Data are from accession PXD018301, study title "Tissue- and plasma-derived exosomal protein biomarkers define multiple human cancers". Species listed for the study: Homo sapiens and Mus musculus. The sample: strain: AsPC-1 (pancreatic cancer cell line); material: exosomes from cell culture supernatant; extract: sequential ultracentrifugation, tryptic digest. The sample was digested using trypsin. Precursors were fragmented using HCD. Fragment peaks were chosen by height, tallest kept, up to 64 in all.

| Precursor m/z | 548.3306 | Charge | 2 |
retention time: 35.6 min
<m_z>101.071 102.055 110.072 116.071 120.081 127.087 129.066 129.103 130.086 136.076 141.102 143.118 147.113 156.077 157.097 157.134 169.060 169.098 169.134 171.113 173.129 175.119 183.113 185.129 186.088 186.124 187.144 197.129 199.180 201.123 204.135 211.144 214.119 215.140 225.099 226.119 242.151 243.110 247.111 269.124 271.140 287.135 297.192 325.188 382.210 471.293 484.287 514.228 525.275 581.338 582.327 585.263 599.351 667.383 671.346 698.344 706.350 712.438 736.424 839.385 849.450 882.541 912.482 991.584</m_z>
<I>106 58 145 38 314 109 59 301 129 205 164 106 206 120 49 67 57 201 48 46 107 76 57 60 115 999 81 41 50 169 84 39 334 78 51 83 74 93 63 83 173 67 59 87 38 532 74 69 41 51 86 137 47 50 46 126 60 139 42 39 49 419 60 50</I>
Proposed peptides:
* NVGLIQPGAVK | confident, 99%
Mass error: +1.7 ppm
Backbone bonds with an ion: 6 of 10
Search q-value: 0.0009
Taxon: Bos taurus
Specificity: one end was not made by the enzyme
Peak labels: 101.071 (imm Q) | 129.103 (y1-H2O) | 130.086 (y1-NH3) | 147.113 (y1) | 186.124 (a2) | 214.119 (b2) | 226.119 (internal PGA) | 271.140 (b3) | 325.188 (internal PGAV) | 471.293 (y5) | 582.327 (y6-NH3) | 599.351 (y6) | 712.438 (y7) | 882.541 (y9)